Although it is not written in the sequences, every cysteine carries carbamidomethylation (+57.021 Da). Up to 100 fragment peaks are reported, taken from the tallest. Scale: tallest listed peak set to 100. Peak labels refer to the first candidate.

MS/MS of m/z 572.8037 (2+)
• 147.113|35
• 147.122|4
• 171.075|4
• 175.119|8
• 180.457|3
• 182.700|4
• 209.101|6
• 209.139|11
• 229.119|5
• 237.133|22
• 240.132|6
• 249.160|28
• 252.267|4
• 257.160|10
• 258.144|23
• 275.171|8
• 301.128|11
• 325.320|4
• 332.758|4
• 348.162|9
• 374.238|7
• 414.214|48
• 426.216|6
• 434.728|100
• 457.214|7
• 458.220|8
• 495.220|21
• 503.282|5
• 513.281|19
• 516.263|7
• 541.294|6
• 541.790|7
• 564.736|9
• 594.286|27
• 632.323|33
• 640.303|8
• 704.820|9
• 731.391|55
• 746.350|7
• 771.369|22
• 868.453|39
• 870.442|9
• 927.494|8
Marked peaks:
147.11 → y_1 +K
275.17 → y_2 +Q
374.24 → y_3 +V
503.28 → y_4 +E
632.32 → y_5 +E
731.39 → y_6 +V
868.45 → y_7 +H
434.73 → y_7²⁺
516.26 → y_8²⁺ +Y
414.21 → b_3 +LYH
513.28 → b_4 +V
771.37 → b_6 +EE
870.44 → b_7 +V
257.16 → y_2-H2O
258.14 → y_2-NH3
426.22 → y_7-NH3²⁺
249.16 → a_2
209.14 → internal-HV-CO
229.12 → internal-VE
237.13 → internal-HV
301.13 → internal-YH
495.22 → internal-HVEE
Proposed peptide: LYHVEEVQK
Match confidence: 99%
Modifications: none | Theoretical neutral mass: 1143.5924 Da | Error: +0.4 ppm | Intensity explained: 77% | Bond coverage: 8 of 8 | Protein: Transcriptional regulator, MerR family (merR, Q6MPC6) | Protein's organism: Bdellovibrio bacteriovorus | Order taken from the database: none

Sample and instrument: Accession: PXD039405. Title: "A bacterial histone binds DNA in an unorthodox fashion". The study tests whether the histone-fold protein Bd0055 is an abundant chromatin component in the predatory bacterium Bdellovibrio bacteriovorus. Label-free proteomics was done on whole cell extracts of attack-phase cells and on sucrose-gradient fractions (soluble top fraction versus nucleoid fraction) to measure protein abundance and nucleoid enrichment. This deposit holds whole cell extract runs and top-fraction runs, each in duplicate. Sample details: organism: Bdellovibrio bacteriovorus; material: cells; extract: whole cell extract; method: Q Exactive, HCD, 120 min gradient. Cleaved with trypsin. MS2 fragmentation method: HCD.